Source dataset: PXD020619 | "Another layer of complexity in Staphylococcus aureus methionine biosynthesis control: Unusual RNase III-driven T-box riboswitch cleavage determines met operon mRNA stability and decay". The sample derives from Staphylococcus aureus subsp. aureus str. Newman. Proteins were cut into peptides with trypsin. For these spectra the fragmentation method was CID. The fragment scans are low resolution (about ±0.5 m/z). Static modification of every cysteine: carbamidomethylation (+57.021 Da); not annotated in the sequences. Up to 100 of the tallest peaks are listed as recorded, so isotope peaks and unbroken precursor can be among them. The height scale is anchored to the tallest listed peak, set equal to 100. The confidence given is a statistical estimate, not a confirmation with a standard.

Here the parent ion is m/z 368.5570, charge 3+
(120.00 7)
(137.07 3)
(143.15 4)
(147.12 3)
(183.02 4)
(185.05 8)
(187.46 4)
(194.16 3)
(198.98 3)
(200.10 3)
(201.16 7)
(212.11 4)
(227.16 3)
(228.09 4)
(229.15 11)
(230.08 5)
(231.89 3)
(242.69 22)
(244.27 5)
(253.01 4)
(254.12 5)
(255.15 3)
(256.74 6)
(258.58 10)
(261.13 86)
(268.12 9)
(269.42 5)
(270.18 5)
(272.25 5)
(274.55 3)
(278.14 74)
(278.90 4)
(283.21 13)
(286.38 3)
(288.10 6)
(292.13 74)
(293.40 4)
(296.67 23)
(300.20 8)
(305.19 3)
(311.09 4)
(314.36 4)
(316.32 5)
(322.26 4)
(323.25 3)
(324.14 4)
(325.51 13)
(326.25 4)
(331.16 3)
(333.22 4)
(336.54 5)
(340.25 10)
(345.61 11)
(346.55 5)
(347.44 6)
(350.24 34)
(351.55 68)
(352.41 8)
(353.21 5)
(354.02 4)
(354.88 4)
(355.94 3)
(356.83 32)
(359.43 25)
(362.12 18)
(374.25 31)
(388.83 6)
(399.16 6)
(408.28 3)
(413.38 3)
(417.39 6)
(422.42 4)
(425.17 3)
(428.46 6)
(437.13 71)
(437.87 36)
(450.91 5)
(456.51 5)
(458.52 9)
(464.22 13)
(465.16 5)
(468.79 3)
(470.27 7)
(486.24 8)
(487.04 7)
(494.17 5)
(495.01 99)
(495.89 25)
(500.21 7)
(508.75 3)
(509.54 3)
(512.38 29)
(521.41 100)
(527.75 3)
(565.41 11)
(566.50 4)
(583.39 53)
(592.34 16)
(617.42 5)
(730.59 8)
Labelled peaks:
147.12 → y1+ +K
261.13 → y2+ +N
374.25 → y3+ +L
521.41 → y4+ +F
592.34 → y5+ +A
296.67 → y5++
270.18 → b2+ +IR
399.16 → b3+ +E
512.38 → b4+ +L
583.39 → b5+ +A
292.13 → b5++
730.59 → b6+ +F
565.41 → b5-H2O+
283.21 → b5-H2O++
356.83 → b6-H2O++
566.50 → b5-H2O+ iso1
Possible sequences:
1) IRELAFLNK (confidence 0.99)
Modified residues: none
Formula: C51H86N14O13
Calculated monoisotopic mass: 1102.6499 Da
Intensity explained: 36%
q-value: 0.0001